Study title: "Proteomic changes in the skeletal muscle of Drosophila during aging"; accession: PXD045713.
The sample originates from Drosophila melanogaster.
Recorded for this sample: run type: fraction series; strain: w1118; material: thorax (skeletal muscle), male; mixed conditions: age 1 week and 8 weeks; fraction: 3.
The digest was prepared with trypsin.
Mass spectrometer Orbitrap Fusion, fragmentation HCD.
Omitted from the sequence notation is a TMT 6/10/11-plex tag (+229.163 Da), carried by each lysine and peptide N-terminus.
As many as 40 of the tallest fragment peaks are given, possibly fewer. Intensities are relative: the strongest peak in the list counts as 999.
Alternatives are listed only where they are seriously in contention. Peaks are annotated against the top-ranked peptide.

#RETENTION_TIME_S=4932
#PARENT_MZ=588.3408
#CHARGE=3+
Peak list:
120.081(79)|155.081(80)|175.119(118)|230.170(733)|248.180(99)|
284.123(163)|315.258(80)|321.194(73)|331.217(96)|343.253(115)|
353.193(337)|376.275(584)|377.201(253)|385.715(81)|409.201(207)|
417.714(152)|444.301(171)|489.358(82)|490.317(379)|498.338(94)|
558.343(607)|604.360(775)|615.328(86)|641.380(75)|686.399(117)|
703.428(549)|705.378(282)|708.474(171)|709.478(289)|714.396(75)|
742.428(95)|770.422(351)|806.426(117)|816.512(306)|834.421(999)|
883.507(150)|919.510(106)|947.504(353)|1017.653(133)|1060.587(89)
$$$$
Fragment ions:
m/z 834.421: b5
m/z 604.360: y3
m/z 230.170: cleaved tag
m/z 558.343: b3
m/z 376.275: y1
m/z 703.428: y4
m/z 490.317: y2
m/z 947.504: b6
m/z 770.422: b5-CH4SO
m/z 816.512: y5
m/z 705.378: b4
m/z 444.301: b2
m/z 883.507: b6-CH4SO
m/z 686.399: y4-NH3
m/z 806.426: a5
m/z 919.510: a6
m/z 331.217: b1
m/z 1060.587: b7
m/z 641.380: b4-CH4SO
Proposed sequence: TLNM[Oxidation]EIIVNNK (prob. 99%)
Modifications: oxidation on M4 | Calculated monoisotopic mass: 1762.0065 Da | Mass error: -3.3 ppm | Share of listed intensity explained: 70% | Cleavages seen: 10 of 10 | Measured neutral mass: 1762.001 Da | Residues the ladder does not order: none